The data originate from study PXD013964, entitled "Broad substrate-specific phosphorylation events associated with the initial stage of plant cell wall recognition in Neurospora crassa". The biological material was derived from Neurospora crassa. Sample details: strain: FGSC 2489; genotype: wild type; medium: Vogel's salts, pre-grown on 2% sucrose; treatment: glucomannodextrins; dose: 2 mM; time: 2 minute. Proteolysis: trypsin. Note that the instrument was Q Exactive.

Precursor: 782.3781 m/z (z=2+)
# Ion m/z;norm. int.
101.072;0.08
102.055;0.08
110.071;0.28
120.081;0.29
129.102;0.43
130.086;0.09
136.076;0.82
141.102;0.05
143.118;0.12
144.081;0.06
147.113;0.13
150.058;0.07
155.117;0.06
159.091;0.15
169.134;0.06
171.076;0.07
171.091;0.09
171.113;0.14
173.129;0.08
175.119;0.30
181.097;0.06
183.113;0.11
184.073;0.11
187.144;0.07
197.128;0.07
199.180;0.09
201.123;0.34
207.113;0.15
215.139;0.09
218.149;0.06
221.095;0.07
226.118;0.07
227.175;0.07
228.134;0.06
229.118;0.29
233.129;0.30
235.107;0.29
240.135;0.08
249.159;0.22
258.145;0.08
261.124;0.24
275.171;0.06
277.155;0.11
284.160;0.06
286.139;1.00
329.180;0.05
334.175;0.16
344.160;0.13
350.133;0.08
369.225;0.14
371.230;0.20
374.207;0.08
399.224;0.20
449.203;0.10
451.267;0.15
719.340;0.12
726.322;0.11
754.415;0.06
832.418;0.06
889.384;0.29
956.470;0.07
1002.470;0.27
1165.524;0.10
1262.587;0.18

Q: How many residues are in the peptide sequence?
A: Residues: 12.

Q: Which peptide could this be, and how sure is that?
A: LSTPYLYC(cam)DYLR
Reliability: 0.99

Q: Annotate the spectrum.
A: 175.119 y1, 451.267 y3, 726.322 y5, 889.384 y6, 1002.470 y7, 1165.524 y8, 1262.587 y9, 201.123 b2, 399.224 b4, 183.113 b2-H2O, 284.160 b3-H2O, 173.129 a2, 371.230 a4, 286.139 STP internal, 374.207 PYL internal, 449.203 STPY internal, 136.076 Y immonium

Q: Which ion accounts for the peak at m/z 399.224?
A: The peak at m/z 399.224 is assigned to b4, which represents the first 4 residues (LSTP), charge 1+.

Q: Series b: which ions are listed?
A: b2 and b4.